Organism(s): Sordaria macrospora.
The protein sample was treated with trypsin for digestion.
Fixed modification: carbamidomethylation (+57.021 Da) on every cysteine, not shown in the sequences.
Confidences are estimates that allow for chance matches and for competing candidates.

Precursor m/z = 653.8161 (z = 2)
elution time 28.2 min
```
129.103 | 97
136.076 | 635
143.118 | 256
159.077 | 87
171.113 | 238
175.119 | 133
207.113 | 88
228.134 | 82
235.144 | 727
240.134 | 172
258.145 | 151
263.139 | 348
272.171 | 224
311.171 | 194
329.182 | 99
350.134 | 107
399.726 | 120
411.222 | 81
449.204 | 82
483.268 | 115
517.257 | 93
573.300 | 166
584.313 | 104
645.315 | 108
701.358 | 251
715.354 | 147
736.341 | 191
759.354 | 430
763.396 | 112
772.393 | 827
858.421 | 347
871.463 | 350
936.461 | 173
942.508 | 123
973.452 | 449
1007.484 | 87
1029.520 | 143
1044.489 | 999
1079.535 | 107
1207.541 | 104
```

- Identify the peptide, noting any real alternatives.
  VYADVNQNMPR 0.99

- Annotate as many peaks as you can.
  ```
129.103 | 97 [none]
136.076 | 635 [imm(Y)]
143.118 | 256 [none]
159.077 | 87 [none]
171.113 | 238 [none]
175.119 | 133 [y1]
207.113 | 88 [none]
228.134 | 82 [none]
235.144 | 727 [a2]
240.134 | 172 [none]
258.145 | 151 [none]
263.139 | 348 [b2]
272.171 | 224 [y2]
311.171 | 194 [none]
329.182 | 99 [none]
350.134 | 107 [int YAD]
399.726 | 120 [none]
411.222 | 81 [none]
449.204 | 82 [b4]
483.268 | 115 [none]
517.257 | 93 [y4]
573.300 | 166 [none]
584.313 | 104 [none]
645.315 | 108 [y5]
701.358 | 251 [none]
715.354 | 147 [none]
736.341 | 191 [none]
759.354 | 430 [y6]
763.396 | 112 [none]
772.393 | 827 [none]
858.421 | 347 [y7]
871.463 | 350 [none]
936.461 | 173 [none]
942.508 | 123 [none]
973.452 | 449 [y8]
1007.484 | 87 [none]
1029.520 | 143 [none]
1044.489 | 999 [y9]
1079.535 | 107 [none]
1207.541 | 104 [y10]
```

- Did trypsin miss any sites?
  No.

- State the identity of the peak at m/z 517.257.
  m/z: 517.257 | Ion: y4 | Description: the last 4 residues (NMPR), charge 1+